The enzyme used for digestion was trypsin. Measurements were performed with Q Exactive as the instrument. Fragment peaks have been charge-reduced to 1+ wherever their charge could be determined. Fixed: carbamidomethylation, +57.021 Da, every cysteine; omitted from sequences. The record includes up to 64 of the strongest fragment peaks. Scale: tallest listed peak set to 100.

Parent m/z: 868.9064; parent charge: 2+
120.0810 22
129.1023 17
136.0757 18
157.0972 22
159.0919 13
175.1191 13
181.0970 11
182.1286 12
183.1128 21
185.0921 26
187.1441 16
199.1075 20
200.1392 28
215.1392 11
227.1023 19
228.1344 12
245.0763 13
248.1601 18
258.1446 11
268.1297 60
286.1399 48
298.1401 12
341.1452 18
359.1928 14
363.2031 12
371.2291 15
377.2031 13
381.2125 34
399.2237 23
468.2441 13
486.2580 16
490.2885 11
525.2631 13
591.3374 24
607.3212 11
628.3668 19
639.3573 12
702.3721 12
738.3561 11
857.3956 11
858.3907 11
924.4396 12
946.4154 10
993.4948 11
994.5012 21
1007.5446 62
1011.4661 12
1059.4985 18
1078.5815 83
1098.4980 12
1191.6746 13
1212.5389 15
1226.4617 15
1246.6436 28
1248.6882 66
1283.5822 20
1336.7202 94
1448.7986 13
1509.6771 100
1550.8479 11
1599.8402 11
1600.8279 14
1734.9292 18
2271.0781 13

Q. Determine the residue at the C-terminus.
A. Arginine, R.

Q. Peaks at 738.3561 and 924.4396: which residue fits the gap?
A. The interval measures 186.0835 and matches tryptophan (W), residue mass 186.0793.

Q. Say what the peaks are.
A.
y13+ 1509.6771
a2+ 200.1392
F immonium 120.0810
y11+ 1283.5822
y10+ 1212.5389
y1+ 175.1191
b5+ 525.2631
W immonium 159.0919
y9+ 1098.4980
PEA internal 298.1401
y8+ 1011.4661
y7+ 924.4396
b2+ 228.1344
y5+ 607.3212
y6+ 738.3561

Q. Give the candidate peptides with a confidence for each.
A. QVPEANSSWMGDFIR
Certainty: 0.99

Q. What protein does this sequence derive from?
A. Acetyltransferase component of pyruvate dehydrogenase complex (NEMVEDRAFT_v1g227398, A7SQK2), residues 258 to 272.

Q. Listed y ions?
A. y1, y5, y6, y7, y8, y9, y10, y11 and y13.